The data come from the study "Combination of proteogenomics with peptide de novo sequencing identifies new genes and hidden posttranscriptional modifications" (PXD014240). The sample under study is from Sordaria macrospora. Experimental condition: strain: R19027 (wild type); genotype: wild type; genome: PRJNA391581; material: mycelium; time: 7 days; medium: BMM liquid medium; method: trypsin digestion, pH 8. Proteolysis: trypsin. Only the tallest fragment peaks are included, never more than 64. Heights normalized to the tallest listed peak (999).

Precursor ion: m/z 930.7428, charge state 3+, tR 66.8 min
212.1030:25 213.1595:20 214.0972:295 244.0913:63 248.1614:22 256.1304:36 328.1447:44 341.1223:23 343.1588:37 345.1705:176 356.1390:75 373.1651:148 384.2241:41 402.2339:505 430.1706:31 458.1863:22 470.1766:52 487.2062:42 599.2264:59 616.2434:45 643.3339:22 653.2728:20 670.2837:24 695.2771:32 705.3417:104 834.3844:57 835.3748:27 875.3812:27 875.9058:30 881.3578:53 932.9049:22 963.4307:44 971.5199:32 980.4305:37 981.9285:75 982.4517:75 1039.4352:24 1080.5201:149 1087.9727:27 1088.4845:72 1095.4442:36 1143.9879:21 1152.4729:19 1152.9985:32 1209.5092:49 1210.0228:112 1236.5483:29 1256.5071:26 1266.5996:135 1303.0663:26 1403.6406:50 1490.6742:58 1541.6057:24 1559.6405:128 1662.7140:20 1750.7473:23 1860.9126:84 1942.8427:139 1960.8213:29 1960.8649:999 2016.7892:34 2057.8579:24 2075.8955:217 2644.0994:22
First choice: WWNEVDPNSGDSHWVFESSEPGTK
Posterior probability: 0.99
Mods: none
Calculated mass: 2789.1994 Da
Cleavages seen: 16 of 23
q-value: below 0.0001
Measured neutral mass: 2789.207 Da
Stretches of unproven order: P7-N8, G10-D11, V15-F16, S18-E20, P21-G22
Explained peaks:
1960.8649: y18
402.2339: y4
2075.8955: y19
345.1705: a2
1080.5201: y10
373.1651: b2
1942.8427: y18-H2O
1266.5996: y11
705.3417: y7
244.0913: NE internal
599.2264: b4-NH3
1490.6742: y13
834.3844: y8
470.1766: b3-NH3
1403.6406: y12
1209.5092: y22++
616.2434: b4
963.4307: y9-H2O
487.2062: b3
384.2241: y4-H2O
343.1588: NEV internal
256.1304: PGT internal
430.1706: WNE internal
875.3812: y16++
1087.9727: y20++
212.1030: PN internal
2057.8579: y19-H2O
458.1863: NEVD internal
248.1614: y2
2644.0994: b23
1143.9879: y21-NH3++
1662.7140: y15